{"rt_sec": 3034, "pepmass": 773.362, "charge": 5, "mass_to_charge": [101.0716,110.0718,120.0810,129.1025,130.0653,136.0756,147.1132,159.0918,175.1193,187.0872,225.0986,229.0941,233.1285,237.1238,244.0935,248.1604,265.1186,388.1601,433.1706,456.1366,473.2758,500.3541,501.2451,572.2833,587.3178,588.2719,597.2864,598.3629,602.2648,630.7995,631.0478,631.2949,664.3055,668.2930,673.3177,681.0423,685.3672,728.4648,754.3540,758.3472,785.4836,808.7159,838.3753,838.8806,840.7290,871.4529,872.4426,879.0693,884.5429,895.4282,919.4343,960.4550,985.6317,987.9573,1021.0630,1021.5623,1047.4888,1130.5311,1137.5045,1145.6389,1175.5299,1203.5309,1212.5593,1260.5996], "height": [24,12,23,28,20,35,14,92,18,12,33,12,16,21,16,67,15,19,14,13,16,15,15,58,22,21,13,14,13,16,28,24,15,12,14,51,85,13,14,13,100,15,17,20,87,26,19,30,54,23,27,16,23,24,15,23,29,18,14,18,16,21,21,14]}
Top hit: SHYLALWNNEDPYGDIWLTDKQPEEHNFSDTK
How sure: 0.90
Modified residues: none
Elemental formula: C174H244N44O57
Monoisotopic mass: 3861.7547 Da
Measured neutral mass: 3861.774 Da
Residues whose order the peaks leave open: S1-H2, N8-E10, P12-Y13, G14-I16, W17-L18, T19-Q22, P23-N27, F28-D30
Fragment matches:
101.07 immonium Q
110.07 immonium H
120.08 immonium F
129.10 y1-H2O
136.08 immonium Y
147.11 y1
159.09 immonium W
225.10 b2
229.09 internal NN
244.09 internal NE
248.16 y2
388.16 b3
433.17 internal DPYG
501.25 b4
572.28 b5
597.29 y5
602.26 y10^2
685.37 b6
838.38 y14^2
838.88 y14^2 iso1
840.73 y21^3
871.45 b7
879.07 y22^3
987.96 y16^2
1130.53 y19^2
1203.53 y10
1260.60 y21^2
Probably mixed in: TYFAHDALQQC[+57.0215]TVGDIVLLR (3+, m/z 774.06): y1 175.12, b2 265.12, y4 500.35, y6 728.46, y7 785.48, b8 919.43, b9 1047.49, y10 1145.64

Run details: The sample comes from Homo sapiens. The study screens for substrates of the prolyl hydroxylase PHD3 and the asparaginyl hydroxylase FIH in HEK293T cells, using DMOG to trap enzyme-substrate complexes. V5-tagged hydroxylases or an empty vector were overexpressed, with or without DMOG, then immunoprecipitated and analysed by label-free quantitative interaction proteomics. Enzyme used for proteolysis: trypsin. Fragmentation = HCD.